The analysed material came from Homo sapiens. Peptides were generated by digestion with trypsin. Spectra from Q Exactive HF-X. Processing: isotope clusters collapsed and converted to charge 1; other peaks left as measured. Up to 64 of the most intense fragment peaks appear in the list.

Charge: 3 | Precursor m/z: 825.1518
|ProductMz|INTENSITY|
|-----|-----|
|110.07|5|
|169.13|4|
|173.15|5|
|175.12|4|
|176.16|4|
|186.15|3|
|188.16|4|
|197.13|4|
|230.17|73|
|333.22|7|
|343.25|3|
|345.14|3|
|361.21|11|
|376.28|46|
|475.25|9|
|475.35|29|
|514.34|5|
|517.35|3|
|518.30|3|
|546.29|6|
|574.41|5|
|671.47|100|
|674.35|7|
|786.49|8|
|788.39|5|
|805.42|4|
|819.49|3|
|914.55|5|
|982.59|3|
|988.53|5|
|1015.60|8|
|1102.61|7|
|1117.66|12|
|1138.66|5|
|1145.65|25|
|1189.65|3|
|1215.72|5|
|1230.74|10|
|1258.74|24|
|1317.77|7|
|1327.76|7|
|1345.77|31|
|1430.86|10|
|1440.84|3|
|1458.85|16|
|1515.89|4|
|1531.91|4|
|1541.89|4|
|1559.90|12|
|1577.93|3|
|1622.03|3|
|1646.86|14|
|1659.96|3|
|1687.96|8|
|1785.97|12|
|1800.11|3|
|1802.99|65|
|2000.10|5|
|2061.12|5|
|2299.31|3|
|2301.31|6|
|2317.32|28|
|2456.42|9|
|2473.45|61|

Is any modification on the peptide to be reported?
Yes, the peptide carries a TMT 6/10/11-plex tag on the N-terminus, a TMT 6/10/11-plex tag on K6 and a TMT 6/10/11-plex tag on K16.

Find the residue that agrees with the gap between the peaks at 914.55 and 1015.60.
The gap is 101.05, which matches threonine (T), residue mass 101.05.

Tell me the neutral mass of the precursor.
2472.434 Da; that is (m/z − 1.00728) times 3.

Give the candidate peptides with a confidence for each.
#1 [+229.1629]-MNAQNK[+229.1629]LSLTQDPVVK[+229.1629] (very high)

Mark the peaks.
169.13 int PV-CO, 197.13 int PV, 230.17 whole tag, 333.22 a1, 345.14 int TQD, 361.21 b1, 376.28 y1, 475.25 b2, 475.35 y2, 518.30 a3, 546.29 b3, 574.41 y3, 671.47 y4, 674.35 b4, 786.49 y5, 788.39 b5, 819.49 parent-NH3^3, 914.55 y6, 1015.60 y7, 1117.66 a6, 1145.65 b6, 1215.72 y9, 1230.74 a7, 1258.74 b7, 1317.77 a8, 1327.76 b8-H2O, 1345.77 b8, 1430.86 a9, 1440.84 b9-H2O, 1458.85 b9, 1531.91 a10, 1541.89 b10-H2O, 1559.90 b10, 1659.96 a11, 1687.96 b11, 1785.97 b12-NH3, 1800.11 y12, 1802.99 b12, 2473.45 parent

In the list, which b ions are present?
b1, b2, b3, b4, b5, b6, b7, b8, b9, b10, b11 and b12.

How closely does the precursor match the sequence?
theoretical_mz=825.1520; error=-0.3 ppm.

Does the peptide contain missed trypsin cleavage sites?
Number missed: 1, directly after K6.

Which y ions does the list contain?
y1, y2, y3, y4, y5, y6, y7, y9 and y12.